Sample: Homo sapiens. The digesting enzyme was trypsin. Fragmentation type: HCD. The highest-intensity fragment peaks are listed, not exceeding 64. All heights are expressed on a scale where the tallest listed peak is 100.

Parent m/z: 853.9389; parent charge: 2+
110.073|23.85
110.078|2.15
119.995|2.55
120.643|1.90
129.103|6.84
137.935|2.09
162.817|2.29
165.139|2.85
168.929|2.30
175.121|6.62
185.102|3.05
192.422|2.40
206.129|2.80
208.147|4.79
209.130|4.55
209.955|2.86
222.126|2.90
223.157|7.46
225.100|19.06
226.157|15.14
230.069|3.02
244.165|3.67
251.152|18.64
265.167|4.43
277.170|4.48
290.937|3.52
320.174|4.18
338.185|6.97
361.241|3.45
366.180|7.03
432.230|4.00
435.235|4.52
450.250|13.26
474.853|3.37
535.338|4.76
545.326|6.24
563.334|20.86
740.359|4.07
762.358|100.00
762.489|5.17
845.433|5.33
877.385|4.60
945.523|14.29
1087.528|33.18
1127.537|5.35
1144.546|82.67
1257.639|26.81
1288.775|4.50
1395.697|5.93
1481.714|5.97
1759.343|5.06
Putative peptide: KPSHLGPLDGSWQER
Reliability: 0.99
Other contenders: none
Mods: none | Formula: C75H115N23O23 | Monoisotopic mass: 1705.8536 Da | Explained intensity: 81% | Bond coverage: 7 of 14 | Protein: tRNA (uracil-5-)-methyltransferase homolog B (TRMT2B, Q96GJ1) | Residues: 69-83 | Organism: Homo sapiens | Measured neutral mass: 1705.863 Da | Stretches of unproven order: K1-P2, S3-H4, P7-L8, G10-E14
Peaks accounted for:
- 762.358: y6
- 1144.546: y10
- 1087.528: y9
- 1257.639: y11
- 110.073: H immonium
- 563.334: b5
- 225.100: int. SH
- 251.152: int. HL
- 226.157: b2
- 945.523: b9
- 450.250: b4
- 223.157: int. HL-CO
- 338.185: int. SHL
- 175.121: y1
- 545.326: b5-H2O
- 1481.714: y13
- 845.433: p-NH3²⁺
- 208.147: b2-H2O
- 535.338: a5
- 877.385: y7
- 209.130: b2-NH3
- 435.235: int. PSHL
- 320.174: int. SHL-H2O